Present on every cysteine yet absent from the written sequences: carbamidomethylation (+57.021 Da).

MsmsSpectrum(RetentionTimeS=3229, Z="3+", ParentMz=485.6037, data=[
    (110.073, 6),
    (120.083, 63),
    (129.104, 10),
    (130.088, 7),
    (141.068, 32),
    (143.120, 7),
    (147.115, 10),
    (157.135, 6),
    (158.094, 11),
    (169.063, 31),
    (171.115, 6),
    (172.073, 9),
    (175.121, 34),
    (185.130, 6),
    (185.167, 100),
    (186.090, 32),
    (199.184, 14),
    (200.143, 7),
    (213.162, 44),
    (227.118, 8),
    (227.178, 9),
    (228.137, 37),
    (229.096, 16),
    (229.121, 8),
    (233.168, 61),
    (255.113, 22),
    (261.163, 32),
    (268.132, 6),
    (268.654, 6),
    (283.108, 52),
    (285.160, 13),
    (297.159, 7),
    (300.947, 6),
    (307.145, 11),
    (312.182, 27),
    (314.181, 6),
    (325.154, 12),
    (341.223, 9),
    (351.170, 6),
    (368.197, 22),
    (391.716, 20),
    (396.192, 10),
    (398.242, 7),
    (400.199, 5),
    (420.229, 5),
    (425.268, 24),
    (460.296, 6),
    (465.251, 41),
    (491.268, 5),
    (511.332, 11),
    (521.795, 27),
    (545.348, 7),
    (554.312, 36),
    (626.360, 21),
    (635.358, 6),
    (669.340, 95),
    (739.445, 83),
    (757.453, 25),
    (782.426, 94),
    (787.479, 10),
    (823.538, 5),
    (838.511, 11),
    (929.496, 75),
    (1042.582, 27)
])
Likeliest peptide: ANGGILFLDEIHR (prob. 0.99)
Mods: none
Chemical formula: C65H103N19O19
Monoisotopic mass: 1453.7678 Da
Mass error: +14.8 ppm
Intensity explained: 65%
Bond coverage: 9 of 12
Interpreted peaks: {"669.34": "y5", "782.43": "y6", "929.50": "y7", "120.08": "imm(F)", "233.17": "internal LF-CO", "283.11": "b4-NH3", "465.25": "y7²⁺", "228.14": "internal GGI", "554.31": "y4", "175.12": "y1", "186.09": "b2", "261.16": "internal LF", "169.06": "b2-NH3", "312.18": "y2", "521.80": "y8²⁺", "1042.58": "y8", "425.27": "y3", "626.36": "y11-H2O²⁺", "391.72": "y6²⁺", "229.10": "internal NGG", "199.18": "internal IL-CO", "158.09": "a2", "396.19": "b5-NH3", "341.22": "internal GGIL", "227.18": "internal IL", "172.07": "internal NG", "229.12": "internal LD", "143.12": "internal GI-CO", "268.65": "y4-H2O²⁺", "171.12": "internal GI", "110.07": "imm(H)", "635.36": "y11²⁺"}

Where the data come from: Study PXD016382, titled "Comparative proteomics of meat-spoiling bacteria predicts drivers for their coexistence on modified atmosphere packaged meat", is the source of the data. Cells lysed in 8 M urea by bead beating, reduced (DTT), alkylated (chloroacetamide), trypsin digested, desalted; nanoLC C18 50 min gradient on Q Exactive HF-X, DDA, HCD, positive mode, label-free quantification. Sample details: material: bacterial cells; medium: meat simulation medium; time: exponential growth phase. The proteins underwent trypsin digestion. MS2 spectra: HCD, acquired on Q Exactive HF-X.